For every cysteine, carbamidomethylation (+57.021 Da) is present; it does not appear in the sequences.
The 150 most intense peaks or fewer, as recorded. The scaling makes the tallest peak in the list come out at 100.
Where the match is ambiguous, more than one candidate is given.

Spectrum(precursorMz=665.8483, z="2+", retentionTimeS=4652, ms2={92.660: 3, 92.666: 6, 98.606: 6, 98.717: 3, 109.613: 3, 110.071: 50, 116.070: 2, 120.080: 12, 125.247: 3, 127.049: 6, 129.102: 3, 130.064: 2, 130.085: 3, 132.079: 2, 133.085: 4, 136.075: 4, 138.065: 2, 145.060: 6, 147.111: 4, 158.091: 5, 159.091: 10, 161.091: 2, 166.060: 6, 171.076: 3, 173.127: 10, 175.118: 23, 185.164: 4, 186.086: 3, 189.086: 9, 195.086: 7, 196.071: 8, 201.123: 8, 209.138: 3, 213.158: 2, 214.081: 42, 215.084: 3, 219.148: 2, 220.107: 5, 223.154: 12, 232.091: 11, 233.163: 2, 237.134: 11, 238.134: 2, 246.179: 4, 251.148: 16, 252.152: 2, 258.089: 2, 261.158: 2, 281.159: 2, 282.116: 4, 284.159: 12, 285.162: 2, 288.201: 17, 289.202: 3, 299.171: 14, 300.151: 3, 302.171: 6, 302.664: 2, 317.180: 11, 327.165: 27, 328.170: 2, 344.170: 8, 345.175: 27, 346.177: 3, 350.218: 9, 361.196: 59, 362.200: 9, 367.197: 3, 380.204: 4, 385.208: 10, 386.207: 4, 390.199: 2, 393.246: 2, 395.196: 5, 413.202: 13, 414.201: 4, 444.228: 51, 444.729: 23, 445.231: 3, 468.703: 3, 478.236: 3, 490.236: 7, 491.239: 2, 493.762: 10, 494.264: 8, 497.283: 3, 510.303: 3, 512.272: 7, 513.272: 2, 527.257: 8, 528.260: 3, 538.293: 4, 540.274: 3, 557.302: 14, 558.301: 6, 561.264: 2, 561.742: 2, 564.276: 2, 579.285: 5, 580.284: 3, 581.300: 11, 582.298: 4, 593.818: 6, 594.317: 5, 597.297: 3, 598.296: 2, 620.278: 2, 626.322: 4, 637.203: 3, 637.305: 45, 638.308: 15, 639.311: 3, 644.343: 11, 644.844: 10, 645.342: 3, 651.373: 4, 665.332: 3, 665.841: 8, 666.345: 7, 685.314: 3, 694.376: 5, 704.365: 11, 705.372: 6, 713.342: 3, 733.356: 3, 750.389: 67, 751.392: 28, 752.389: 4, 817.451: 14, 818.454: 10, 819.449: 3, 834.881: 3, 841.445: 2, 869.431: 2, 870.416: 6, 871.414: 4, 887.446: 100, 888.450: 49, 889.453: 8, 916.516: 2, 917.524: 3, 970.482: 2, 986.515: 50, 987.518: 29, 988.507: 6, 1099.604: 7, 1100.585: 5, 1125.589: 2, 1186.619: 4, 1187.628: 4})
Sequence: (+43.01)-TSIVHLFEWR
ID confidence: 90%
PTMs: carbamylation on the N-terminus
Chemical formula: C62H91N17O16
Monoisotopic mass: 1329.6830 Da
Mass error: -0.7 ppm
Order taken from the database: none
Ions assigned: imm. H 110.07, imm. F 120.08, b_1 145.06, y_1-NH3 158.09, imm. W 159.09, int(SI-CO) 173.13, y_1 175.12, int(IV-CO) 185.16, int(SI) 201.12, int(VH-CO) 209.14, int(IV) 213.16, b_2-H2O 214.08, b_2-H2O M+1 215.08, int(HL-CO) 223.15, b_2 232.09, int(LF-CO) 233.16, int(VH) 237.13, int(HL) 251.15, int(HL) M+1 252.15, int(LF) 261.16, a_3 317.18, b_3-H2O 327.17, b_3-H2O M+1 328.17, y_2-NH3 344.17, b_3 345.18, b_3 M+1 346.18, int(IVH) 350.22, y_2 361.20, y_2 M+1 362.20, int(LFE) 390.20, y_6 2+ 444.23, y_6 2+ M+1 444.73, y_6 2+ M+2 445.23, y_3 490.24, y_3 M+1 491.24, y_7 2+ 493.76, y_7 2+ M+1 494.26, int(VHLF) 497.28, int(HLFE) 527.26, int(HLFE) M+1 528.26, b_5 581.30, y_9 2+ 593.82, y_9 2+ M+1 594.32, y_4-NH3 620.28, y_4 637.31, y_4 M+1 638.31, y_4 M+2 639.31, parent 2+ 665.84, parent 2+ M+1 666.35, y_5-NH3 733.36, y_5 750.39, y_5 M+1 751.39, y_5 M+2 752.39, b_7 841.45, y_6-H2O 869.43, y_6-NH3 870.42, y_6-NH3 M+1 871.41, y_6 887.45, y_6 M+1 888.45, y_6 M+2 889.45, y_7 986.52, y_7 M+1 987.52, y_8 1099.60, y_9 1186.62, y_9 M+1 1187.63

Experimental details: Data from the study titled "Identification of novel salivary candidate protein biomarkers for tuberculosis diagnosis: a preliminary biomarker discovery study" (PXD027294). The sample was sourced from Homo sapiens. Sample conditions: material: saliva. The peptides result from digestion with trypsin. Instrument and fragmentation method: Q Exactive, HCD.